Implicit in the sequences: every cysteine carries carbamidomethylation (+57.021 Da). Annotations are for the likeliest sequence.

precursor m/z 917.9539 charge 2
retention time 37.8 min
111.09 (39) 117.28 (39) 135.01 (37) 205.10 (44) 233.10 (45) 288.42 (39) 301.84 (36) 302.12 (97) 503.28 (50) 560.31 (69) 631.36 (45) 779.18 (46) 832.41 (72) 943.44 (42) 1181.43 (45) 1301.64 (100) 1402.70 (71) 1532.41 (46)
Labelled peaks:
1301.64 → y16
302.12 → b3-H2O
832.41 → y10
1402.70 → y17
560.31 → y6
503.28 → y5
233.10 → b2
205.10 → a2
943.44 → y11-NH3
Putative peptide: MTSLTGGGGLQGGSAGPSTAK
Match confidence: 90%
Theoretical neutral mass: 1833.8891 Da
Backbone bonds with an ion: 6 of 20
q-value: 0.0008
Protein: Uncharacterized protein (EAY07_15845, A0AAW4AYI9)
Position in protein: 5-25
Termini: one end was not made by the enzyme
Residues whose order the peaks leave open: M1-T2, S3-L4, G6-Q11, G12-A15, P17-K21

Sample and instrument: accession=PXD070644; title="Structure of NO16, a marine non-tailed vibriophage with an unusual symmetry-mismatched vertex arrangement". The study covers Vibrio anguillarum and Elsinorevirus NO16. Conditions of this sample: strain: NO16; material: purified virions; extract: S-Trap trypsin digestion; genome: MH730557. The protease here was trypsin. Measured on Orbitrap Exploris 240 (HCD).